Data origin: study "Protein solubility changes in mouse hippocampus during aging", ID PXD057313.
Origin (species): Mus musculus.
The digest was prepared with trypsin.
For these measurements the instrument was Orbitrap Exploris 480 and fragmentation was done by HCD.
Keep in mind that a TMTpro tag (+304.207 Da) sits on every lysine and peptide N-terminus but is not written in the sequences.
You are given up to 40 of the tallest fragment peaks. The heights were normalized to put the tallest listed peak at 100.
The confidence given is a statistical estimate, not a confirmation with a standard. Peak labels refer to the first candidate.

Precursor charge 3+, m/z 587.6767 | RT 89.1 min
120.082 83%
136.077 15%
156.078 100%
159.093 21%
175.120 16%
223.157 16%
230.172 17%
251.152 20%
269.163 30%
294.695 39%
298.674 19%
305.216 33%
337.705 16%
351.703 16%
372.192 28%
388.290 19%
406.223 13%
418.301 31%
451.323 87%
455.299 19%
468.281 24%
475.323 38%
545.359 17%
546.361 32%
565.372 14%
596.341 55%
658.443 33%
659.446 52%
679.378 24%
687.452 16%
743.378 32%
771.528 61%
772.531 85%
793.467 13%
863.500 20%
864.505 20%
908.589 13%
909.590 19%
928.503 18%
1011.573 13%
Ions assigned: y1 +K = 451.323, y2(2+) +H = 294.695, y3 +V = 687.452, b1 +Y = 468.281, b2 +Q = 596.341, b3 +M[Oxidation] = 743.378, b3-CH4SO = 679.378, b5-CH4SO = 863.500, imm F = 120.082, imm Y = 136.077, intact tag = 305.216, b5-CH4SO+i = 864.505
Match: YQM[Oxidation]LAFVHK
Confidence in the match: 99%
Modifications: oxidation on M3; Calculated mass: 1759.9940 Da; Precursor mass error: +8.1 ppm; Share of listed intensity explained: 36%; Bonds covered: 6 of 8; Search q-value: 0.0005; From protein: ARF GTPase-activating protein GIT1 (Git1, Q68FF6); Residues: 111-119; Measured neutral mass: 1760.008 Da; Order not shown by the fragments: L4-F6